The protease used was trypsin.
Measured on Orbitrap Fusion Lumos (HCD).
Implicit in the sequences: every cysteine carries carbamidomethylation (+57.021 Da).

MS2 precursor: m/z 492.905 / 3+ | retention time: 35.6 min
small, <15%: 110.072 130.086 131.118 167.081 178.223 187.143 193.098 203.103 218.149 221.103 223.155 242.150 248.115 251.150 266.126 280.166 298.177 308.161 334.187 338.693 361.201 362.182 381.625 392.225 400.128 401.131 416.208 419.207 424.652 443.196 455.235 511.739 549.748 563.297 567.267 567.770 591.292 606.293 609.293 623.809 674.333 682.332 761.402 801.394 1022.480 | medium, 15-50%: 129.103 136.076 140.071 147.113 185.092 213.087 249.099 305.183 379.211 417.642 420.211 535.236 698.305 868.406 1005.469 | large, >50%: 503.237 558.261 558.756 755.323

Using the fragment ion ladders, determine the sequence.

The precursor at m/z 492.905, charge 3+, has a neutral mass of 1475.693 Da.

y ions, from the C-terminus, starting at water plus a proton (19.018):
y1 147.113: +128.095 = K
y2 218.149: +71.036 = A
y3 305.183: +87.034 = S
y4 420.211: +115.028 = D
y5 535.236: +115.025 = D
y6 698.305: +163.069 = Y
y7 755.323: +57.018 = G
y8 868.406: +113.083 = L/I
y9 1005.469: +137.063 = H
Gap between the last y ion and the whole peptide (MH+): 471.23 = a gap, left open

Putting the steps together: {471.23}HLGYDDSAK. This is not a full sequence. L is written for L/I.

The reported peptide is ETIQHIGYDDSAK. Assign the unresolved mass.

The gap of 471.23 is ETIQ, calculated 471.233.
The whole peptide comes to 1475.689 Da, against 1475.693 measured.

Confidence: secure
Marked peaks:
- Imm-H, 110.072
- y1-H2O, 129.103
- y1-NH3, 130.086
- Imm-Y, 136.076
- y1, 147.113
- a2, 203.103
- b2-H2O, 213.087
- y2, 218.149
- int(HI-CO), 223.155
- int(IQ), 242.150
- int(HI), 251.150
- int(QH), 266.126
- y3, 305.183
- int(IQH), 379.211
- y11+++, 416.208
- y4, 420.211
- y9++, 503.237
- y5, 535.236
- y10-H2O++, 558.261
- y10-NH3++, 558.756
- y10++, 567.267
- y10++ isotope, 567.770
- b5-H2O, 591.292
- y11++, 623.809
- y12++, 674.333
- y6, 698.305
- y7, 755.323
- b7-H2O, 761.402
- y8, 868.406
- y9, 1005.469